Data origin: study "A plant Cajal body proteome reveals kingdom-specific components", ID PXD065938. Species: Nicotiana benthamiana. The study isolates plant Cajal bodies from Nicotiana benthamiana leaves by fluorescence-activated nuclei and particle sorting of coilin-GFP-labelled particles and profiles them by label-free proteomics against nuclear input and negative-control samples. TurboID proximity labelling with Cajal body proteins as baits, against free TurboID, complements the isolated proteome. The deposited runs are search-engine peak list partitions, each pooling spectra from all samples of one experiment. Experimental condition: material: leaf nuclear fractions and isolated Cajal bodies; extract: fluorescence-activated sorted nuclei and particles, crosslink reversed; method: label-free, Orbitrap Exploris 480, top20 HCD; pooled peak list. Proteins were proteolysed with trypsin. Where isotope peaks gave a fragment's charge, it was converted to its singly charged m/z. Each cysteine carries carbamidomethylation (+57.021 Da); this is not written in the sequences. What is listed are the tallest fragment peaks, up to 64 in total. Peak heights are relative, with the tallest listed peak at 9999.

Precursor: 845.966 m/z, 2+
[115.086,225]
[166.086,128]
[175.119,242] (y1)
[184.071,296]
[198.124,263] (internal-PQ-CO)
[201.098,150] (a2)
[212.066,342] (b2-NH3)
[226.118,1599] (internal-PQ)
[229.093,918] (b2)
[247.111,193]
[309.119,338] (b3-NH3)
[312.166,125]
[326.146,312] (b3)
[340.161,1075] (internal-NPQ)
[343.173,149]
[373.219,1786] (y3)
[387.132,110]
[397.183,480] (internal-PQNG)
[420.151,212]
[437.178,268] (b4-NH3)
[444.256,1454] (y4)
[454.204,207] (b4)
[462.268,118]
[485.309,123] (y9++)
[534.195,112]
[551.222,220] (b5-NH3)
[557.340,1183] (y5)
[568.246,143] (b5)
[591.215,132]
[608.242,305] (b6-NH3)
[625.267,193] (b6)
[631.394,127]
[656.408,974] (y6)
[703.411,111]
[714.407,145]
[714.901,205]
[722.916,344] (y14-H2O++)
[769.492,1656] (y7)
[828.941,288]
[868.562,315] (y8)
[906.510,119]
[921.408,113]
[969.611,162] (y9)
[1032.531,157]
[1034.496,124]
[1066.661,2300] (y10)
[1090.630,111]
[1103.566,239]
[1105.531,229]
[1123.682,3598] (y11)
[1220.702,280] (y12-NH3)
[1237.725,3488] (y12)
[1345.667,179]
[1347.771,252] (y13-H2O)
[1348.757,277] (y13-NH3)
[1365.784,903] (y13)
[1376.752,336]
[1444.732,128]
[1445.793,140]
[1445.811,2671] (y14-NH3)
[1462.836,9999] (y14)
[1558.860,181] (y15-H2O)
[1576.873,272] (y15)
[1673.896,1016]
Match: NNPQNGPTVLVLAPTR
ID confidence: 99%
Also possible: nothing close
Mods: none
Chemical formula: C73H123N23O23
Calculated monoisotopic mass: 1689.9162 Da
Backbone bonds with an ion: 14 of 15
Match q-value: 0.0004
Residues whose order the peaks leave open: P14-T15